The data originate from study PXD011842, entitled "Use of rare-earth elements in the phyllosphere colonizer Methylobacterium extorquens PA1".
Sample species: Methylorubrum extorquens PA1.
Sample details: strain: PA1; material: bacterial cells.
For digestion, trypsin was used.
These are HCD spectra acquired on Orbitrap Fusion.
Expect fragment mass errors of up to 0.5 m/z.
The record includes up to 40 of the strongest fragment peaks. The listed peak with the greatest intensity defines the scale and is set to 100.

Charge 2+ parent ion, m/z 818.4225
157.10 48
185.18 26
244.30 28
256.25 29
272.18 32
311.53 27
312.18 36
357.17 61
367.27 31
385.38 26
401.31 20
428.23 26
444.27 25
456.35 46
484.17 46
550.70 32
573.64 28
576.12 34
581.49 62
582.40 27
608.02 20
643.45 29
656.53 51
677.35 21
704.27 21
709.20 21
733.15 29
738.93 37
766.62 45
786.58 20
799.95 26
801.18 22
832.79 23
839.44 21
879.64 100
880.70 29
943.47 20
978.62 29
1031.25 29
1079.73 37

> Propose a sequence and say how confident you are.
LAAEATTVINAGEYGR
Assignment confidence: 0.99

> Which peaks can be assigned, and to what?
879.64: y8, 581.49: y5, 157.10: a2 or y1-H2O, 456.35: b5, 766.62: y7, 1079.73: y10, 367.27: b4-H2O, 978.62: y9, 880.70: y8 M+1, 256.25: b3, 582.40: y5 M+1, 385.38: b4, 185.18: b2